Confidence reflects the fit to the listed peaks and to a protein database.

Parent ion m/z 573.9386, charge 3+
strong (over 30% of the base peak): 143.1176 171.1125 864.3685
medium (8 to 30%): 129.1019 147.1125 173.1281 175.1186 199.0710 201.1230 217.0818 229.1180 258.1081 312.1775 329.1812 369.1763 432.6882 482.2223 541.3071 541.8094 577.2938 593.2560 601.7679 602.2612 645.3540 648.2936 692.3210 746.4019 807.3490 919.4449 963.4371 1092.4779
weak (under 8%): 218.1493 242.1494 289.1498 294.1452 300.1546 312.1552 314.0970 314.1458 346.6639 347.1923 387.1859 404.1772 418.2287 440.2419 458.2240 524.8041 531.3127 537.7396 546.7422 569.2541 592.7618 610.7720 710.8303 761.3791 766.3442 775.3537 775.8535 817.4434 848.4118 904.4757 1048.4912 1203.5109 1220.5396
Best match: AVESIQEVGN[Deamidated]DHQHR
Reliability: 99%
Mods: deamidation on N10
Elemental formula: C70H110N24O27
Monoisotopic mass: 1718.7972 Da
Precursor mass error: -1.9 ppm
Backbone bonds with an ion: 12 of 14
Peaks accounted for: 143.12 a2 | 171.11 b2 | 173.13 internal-SI-CO | 175.12 y1 | 199.07 internal-ES-H2O | 201.12 internal-SI | 217.08 internal-ES | 229.12 internal-VE | 242.15 internal-IQ | 258.11 internal-QE | 289.15 y4++ | 300.15 b3 | 312.18 y2 | 329.18 internal-SIQ | 346.66 y5++ | 369.18 b4-H2O | 387.19 b4 | 404.18 y6++ | 432.69 y7++ | 458.22 internal-ESIQ | 482.22 y8++ | 537.74 y9-H2O++ | 546.74 y9++ | 577.29 y4 | 601.77 y10-H2O++ | 602.26 y10-NH3++ | 610.77 y10++ | 692.32 y5 | 710.83 y12++ | 766.34 y13-H2O++ | 775.35 y13++ | 775.85 y13++ iso1 | 807.35 y6 | 864.37 y7 | 963.44 y8 | 1092.48 y9 | 1203.51 y10-NH3 | 1220.54 y10

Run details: The biological material was derived from Marchantia polymorpha. Enzymatic digestion was performed using trypsin. Spectra were acquired by HCD fragmentation; the instrument was Orbitrap Exploris 480.